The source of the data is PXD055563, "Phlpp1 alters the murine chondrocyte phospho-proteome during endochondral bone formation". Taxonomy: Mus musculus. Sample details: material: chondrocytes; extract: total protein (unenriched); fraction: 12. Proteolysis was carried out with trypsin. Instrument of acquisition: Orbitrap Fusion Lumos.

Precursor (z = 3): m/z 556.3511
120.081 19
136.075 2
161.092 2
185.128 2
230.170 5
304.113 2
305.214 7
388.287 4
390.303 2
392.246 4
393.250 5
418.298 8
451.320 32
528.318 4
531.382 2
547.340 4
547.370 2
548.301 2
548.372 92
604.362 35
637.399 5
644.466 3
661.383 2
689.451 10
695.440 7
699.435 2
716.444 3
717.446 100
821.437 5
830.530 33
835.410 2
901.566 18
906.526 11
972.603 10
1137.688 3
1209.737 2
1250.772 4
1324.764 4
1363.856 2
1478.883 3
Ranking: {"(+304.21)-IEGLLAAFPK(+304.21)": "99%"}
Molecular formula: C67[13C]14H133N13[15N]4O19; Monoisotopic mass: 1666.0315 Da; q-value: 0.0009; Source protein: Coatomer subunit delta (Arcn1, Q5XJY5); Residues: 29-38; Protein's organism: Mus musculus; Order not shown by the fragments: none
Peak assignments: 451.320 y1 +K(+304.21); 548.372 y2 +P; 695.440 y3 +F; 418.298 b1 +(+304.21)-I; 547.340 b2 +E; 604.362 b3 +G; 717.446 b4 +L; 830.530 b5 +L; 901.566 b6 +A; 972.603 b7 +A; 699.435 b4-H2O; 390.303 a1; 689.451 a4; 185.128 int. LA; 120.081 immonium F; 305.214 intact tag